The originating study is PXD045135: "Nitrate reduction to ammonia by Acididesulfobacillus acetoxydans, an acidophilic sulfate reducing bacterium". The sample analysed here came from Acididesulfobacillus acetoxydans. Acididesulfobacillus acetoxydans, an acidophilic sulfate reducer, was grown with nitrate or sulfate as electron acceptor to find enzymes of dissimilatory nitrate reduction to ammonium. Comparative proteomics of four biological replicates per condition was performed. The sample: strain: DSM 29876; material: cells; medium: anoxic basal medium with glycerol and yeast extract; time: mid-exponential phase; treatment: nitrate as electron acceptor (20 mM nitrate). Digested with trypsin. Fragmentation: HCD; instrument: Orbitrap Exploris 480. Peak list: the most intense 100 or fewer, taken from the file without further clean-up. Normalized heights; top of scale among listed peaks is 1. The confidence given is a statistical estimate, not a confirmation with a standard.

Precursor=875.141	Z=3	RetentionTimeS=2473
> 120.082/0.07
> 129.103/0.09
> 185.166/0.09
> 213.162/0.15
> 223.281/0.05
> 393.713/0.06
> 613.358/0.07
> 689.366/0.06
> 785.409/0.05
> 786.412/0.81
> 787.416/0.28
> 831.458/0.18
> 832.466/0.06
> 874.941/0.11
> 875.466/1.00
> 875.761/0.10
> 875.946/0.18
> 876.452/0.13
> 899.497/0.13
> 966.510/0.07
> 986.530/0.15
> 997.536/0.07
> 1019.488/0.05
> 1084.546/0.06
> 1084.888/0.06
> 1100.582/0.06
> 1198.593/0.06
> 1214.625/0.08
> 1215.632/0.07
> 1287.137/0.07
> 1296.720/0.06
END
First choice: VLLGETPTSVLEGINNSLPSEINAR - 0.90
Formula: C113H191N31O40; Monoisotopic mass: 2622.3865 Da; Share of listed intensity explained: 47%; Bond coverage: 9 of 24; Organism: Acididesulfobacillus acetoxydans; Precursor neutral mass: 2622.401 Da; Order taken from the database: V1-L2, L3-T6, P7-G13, S20-R25
What each peak is: 185.17: a2, 213.16: b2, 393.71: y7^2+, 613.36: b6, 689.37: y6, 786.41: y7, 787.42: y7 iso1, 899.50: y8, 986.53: y9, 997.54: y19-NH3^2+, 1100.58: y10, 1214.63: y11, 1215.63: y11 iso1, 1296.72: b13